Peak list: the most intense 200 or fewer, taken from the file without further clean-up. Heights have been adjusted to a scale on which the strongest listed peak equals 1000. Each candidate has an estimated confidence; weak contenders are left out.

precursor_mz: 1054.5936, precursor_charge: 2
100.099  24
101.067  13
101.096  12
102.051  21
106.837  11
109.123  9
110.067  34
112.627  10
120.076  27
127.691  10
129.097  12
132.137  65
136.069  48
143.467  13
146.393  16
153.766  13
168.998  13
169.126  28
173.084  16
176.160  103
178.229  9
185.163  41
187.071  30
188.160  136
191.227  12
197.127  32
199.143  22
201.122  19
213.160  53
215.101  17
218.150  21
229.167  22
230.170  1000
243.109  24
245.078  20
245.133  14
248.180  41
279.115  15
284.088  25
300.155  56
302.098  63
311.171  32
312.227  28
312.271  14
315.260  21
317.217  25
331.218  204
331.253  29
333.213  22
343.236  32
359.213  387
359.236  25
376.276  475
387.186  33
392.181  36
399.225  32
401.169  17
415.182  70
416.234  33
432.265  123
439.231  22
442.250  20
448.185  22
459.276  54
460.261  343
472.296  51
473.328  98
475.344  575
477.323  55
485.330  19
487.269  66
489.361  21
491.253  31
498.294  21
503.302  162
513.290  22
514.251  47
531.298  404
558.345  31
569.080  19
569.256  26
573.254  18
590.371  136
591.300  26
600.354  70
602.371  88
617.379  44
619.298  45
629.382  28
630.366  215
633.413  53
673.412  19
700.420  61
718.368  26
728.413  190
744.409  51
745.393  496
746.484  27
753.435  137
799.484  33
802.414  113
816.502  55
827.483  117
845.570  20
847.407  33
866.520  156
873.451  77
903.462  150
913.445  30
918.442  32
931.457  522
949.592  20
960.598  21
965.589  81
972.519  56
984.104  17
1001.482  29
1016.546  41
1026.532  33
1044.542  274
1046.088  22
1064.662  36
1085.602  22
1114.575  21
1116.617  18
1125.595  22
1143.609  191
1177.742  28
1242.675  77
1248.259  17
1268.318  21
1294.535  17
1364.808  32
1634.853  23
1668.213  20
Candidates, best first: {"(tmt)-ETAVDGELVVLYDVK(tmt)": "very high, 99%"}
Mods: a TMT 6/10/11-plex tag on the N-terminus and a TMT 6/10/11-plex tag on K15; Theoretical neutral mass: 2107.1818 Da; Share of listed intensity explained: 70%; Backbone bonds with an ion: 14 of 14; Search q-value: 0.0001; Taxon: Homo sapiens; Observed mass: 2107.173 Da; Order taken from the database: none
Ions assigned: {"185.163": "LV-CO internal", "187.071": "GE internal", "199.143": "VV internal", "213.160": "LV internal", "215.101": "VD internal", "230.170": "cleaved tag", "284.088": "DGE-H2O internal", "300.155": "GEL internal", "302.098": "DGE internal", "312.227": "LVV internal", "331.218": "a1", "359.213": "b1", "376.276": "y1", "387.186": "TAVD internal", "392.181": "LYD internal", "399.225": "GELV internal", "401.169": "VDGE internal", "415.182": "DGEL internal", "432.265": "a2", "442.250": "b2-H2O", "460.261": "b2", "475.344": "y2", "491.253": "VLYD internal", "503.302": "a3", "513.290": "b3-H2O", "531.298": "b3", "590.371": "y3", "602.371": "a4", "630.366": "b4", "745.393": "b5", "753.435": "y4", "802.414": "b6", "866.520": "y5", "903.462": "a7", "913.445": "b7-H2O", "931.457": "b7", "965.589": "y6", "1016.546": "a8", "1026.532": "b8-H2O", "1044.542": "b8", "1046.088": "parent-NH3++", "1064.662": "y7", "1125.595": "b9-H2O", "1143.609": "b9", "1177.742": "y8", "1242.675": "b10"}

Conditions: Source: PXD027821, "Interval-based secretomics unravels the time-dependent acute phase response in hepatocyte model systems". The sample under study is from Homo sapiens. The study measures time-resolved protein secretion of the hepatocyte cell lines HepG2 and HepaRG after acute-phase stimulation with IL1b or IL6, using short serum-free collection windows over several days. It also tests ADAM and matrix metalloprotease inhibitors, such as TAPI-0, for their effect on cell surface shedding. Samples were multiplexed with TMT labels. Experimental condition: material: secretome (cell culture supernatant). The protease used was trypsin. Mass spectrometer used: Q Exactive.